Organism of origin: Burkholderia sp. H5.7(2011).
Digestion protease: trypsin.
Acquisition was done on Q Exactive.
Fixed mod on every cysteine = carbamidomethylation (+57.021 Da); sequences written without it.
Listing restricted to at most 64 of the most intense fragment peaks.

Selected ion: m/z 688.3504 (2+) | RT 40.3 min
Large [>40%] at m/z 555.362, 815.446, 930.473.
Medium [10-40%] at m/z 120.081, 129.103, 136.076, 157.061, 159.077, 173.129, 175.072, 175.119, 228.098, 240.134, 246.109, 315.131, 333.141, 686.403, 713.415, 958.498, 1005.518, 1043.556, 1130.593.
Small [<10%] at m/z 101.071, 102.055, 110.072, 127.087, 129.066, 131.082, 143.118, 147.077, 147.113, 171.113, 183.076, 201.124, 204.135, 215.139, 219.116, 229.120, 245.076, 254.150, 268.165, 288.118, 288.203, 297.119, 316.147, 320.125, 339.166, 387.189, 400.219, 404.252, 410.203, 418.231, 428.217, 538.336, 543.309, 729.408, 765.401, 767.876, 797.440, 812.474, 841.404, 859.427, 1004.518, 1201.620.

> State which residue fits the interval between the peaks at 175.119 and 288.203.
The gap is 113.084, which matches leucine or isoleucine (L/I), residue mass 113.084.

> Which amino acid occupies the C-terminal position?
That is arginine (R).

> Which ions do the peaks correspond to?
175.119 y(1), 288.203 y(2), 555.362 y(5), 686.403 y(6), 815.446 y(7), 930.473 y(8), 1043.556 y(9), 1130.593 y(10), 1201.620 y(11), 175.072 b(2), 246.109 b(3), 333.141 b(4), 538.336 y(5)-NH3, 797.440 y(7)-H2O, 157.061 b(2)-H2O, 228.098 b(3)-H2O, 315.131 b(4)-H2O, 428.217 b(5)-H2O, 147.077 a(2), 131.082 int. SA-CO, 143.118 int. GL-CO, 159.077 int. SA, 171.113 int. GL, 173.129 int. SL-CO, 201.124 int. SL, 229.120 int. LD, 245.076 int. DE, 268.165 int. PGL, 387.189 int. ASLD, 102.055 Imm-E

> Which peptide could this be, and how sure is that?
SSASLDEMPGLIR
Est. probability: 99%

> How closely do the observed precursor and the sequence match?
The calculated value is m/z 688.3479, and the resulting error is +3.6 ppm.

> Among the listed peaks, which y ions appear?
y1, y2, y5, y6, y7, y8, y9, y10 and y11.

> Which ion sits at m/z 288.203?
Ion y(2) is the peak at m/z 288.203: the last 2 residues (IR), charge 1+.